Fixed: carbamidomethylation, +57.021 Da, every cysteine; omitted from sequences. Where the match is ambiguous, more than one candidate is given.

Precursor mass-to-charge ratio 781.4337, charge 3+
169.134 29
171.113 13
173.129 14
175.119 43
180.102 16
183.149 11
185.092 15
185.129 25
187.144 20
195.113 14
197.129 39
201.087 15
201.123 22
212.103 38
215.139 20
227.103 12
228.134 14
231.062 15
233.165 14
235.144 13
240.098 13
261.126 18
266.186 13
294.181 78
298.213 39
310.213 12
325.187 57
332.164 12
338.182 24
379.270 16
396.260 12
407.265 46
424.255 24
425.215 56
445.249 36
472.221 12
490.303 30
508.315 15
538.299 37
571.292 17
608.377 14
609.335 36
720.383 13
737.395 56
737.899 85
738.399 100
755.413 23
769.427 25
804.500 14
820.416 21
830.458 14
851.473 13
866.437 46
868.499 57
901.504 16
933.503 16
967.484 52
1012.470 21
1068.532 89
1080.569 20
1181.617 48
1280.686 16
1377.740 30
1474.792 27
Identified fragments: 175.119 [y1], 338.182 [y2], 425.215 [y3], 538.299 [y4], 609.335 [y5], 737.395 [y6], 866.437 [y7], 967.484 [y8], 1068.532 [y9], 1181.617 [y10], 1280.686 [y11], 1377.740 [y12], 1474.792 [y13], 737.899 [y13^2], 185.129 [b2], 298.213 [b3], 445.249 [b4], 769.427 [b7], 868.499 [b8], 804.500 [b8-CH4SO], 851.473 [b8-NH3], 169.134 [internal-VP-CO], 173.129 [internal-LS-CO], 187.144 [internal-IT-CO], 195.113 [internal-PP], 197.129 [internal-VP], 201.123 [internal-LS], 212.103 [internal-PN], 215.139 [internal-IT], 228.134 [internal-NL], 261.126 [internal-IM[Oxidation]], 294.181 [internal-VPP], 310.213 [internal-LVP], 325.187 [internal-PNL], 407.265 [internal-LVPP], 424.255 [internal-PNLV], 472.221 [internal-IM[Oxidation]PN], 508.315 [internal-PPVIT], 738.399 [y13^2+i]
Top hit: ALIM[Oxidation]PNLVPPVITTEQALSYR
Match confidence: confident, 99%
Other contenders: none in contention
Mods: oxidation on M4 | Elemental formula: C106H176N26O31S | Explained intensity: 78% | Bond coverage: 17 of 20 | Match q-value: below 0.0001 | Source protein: Dihydroorotase (pyrC, B6ER91) | Location: 36-56 | Organism: Aliivibrio salmonicida | Stretches of unproven order: A1-L2, P5-L7

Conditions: Source organism: Aliivibrio salmonicida LFI1238. Sample conditions: strain: LFI1238; medium: minimal medium with 1% beta-chitin as sole carbon source; time: mid-exponential phase. The digesting enzyme was trypsin. These are HCD spectra acquired on Q Exactive.